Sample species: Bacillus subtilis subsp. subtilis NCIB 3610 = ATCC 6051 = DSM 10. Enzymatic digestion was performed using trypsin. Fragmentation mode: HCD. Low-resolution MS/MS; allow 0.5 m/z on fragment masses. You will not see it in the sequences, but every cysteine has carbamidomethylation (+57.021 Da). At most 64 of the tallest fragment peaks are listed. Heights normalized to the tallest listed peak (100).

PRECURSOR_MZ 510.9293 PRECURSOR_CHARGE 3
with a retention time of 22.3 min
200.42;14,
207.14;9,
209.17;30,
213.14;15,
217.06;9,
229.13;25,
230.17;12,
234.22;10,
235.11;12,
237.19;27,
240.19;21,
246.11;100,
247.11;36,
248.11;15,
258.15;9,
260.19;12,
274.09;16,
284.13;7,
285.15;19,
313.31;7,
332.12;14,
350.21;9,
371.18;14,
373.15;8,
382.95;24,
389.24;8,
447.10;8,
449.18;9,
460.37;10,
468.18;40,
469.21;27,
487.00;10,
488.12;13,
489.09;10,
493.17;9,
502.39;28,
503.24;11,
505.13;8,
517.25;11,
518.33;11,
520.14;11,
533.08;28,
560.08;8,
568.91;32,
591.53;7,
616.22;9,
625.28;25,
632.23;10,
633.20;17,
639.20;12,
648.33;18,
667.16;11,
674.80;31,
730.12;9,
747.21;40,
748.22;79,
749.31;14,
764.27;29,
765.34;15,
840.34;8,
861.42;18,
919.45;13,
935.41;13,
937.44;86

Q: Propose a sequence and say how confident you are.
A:
1. HVLCEKPFASNTK (0.99)

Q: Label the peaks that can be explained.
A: y4 at 449.18 | y5 at 520.14 | y6 at 667.16 | y7 at 764.27 | y7^2 at 382.95 | y8^2 at 447.10 | y10^2 at 591.53 | b2 at 237.19 | b3 at 350.21 | b5 at 639.20 | a2 at 209.17 | precursor-H2O^3 at 505.13 | y7+i at 765.34

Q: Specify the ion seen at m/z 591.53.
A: Ion y10^2 is the peak at m/z 591.53: the last 10 residues (CEKPFASNTK), charge 2+.

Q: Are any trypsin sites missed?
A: Zero missed sites.

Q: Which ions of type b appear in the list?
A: b2, b3 and b5.